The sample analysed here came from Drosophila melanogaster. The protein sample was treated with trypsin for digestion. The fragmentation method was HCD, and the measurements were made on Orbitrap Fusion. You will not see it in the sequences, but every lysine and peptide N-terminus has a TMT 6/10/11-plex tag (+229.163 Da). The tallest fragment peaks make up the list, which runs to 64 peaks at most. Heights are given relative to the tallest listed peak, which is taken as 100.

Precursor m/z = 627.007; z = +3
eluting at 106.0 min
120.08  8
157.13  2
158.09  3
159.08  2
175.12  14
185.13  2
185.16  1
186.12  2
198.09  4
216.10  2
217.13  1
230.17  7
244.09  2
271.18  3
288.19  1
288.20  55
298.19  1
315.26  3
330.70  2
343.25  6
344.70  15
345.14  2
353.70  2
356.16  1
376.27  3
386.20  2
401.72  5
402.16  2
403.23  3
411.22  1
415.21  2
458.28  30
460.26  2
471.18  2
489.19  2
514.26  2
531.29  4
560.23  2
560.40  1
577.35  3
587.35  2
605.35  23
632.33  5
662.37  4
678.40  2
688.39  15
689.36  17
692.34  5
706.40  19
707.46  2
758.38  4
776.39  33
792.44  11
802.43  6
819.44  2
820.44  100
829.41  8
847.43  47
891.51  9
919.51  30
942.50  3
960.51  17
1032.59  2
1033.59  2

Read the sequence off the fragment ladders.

The precursor at m/z 627.007, charge 3+, has a neutral mass of 1877.999 Da.

Take water plus a proton (19.018) as the start and read the y series from the C-terminus:
y1 175.12: +156.10 = R
y2 288.20: +113.08 = L/I
y3 403.23: +115.03 = D
y4 531.29: +128.06 = Q
y5 632.33: +101.04 = T
y6 689.36: +57.03 = G
y7 776.39: +87.03 = S
y8 847.43: +71.04 = A
y9 960.51: +113.08 = L/I
Final y -> MH+: 918.50 = unidentified residues

b series, N-terminal end first, starting from the mass of a proton (1.007):
b1 343.25: +342.24 = L/I with the terminal +229.16
b2 458.28: +115.03 = D
b3 605.35: +147.07 = F
b4 706.40: +101.05 = T
b5 820.44: +114.04 = N
b6 919.51: +99.07 = V
b7 1032.59: +113.08 = L/I

Match: IDFTNVLASGTQDIR, calculated mass 1878.005 Da. Telling L from I takes more than these masses.

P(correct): 0.99
Peak identities: immonium F (120.08), internal-LA-CO (157.13), y1-NH3 (158.09), internal-AS (159.08), y1 (175.12), internal-LA (185.13), internal-TN-H2O (198.09), internal-TN (216.10), cleaved tag (230.17), internal-QD (244.09), y2-NH3 (271.18), y2 (288.20), a1 (315.26), b1 (343.25), internal-TQD (345.14), y3-NH3 (386.20), internal-GTQD (402.16), y3 (403.23), b2 (458.28), y4-NH3 (514.26), y4 (531.29), a3 (577.35), b3 (605.35), y5 (632.33), a4 (678.40), b4-H2O (688.39), y6 (689.36), b4 (706.40), y7-H2O (758.38), y7 (776.39), a5 (792.44), b5-H2O (802.43), b5 (820.44), y8-H2O (829.41), y8 (847.43), a6 (891.51), b6 (919.51), y9-H2O (942.50), y9 (960.51), b7 (1032.59), b7 13C (1033.59)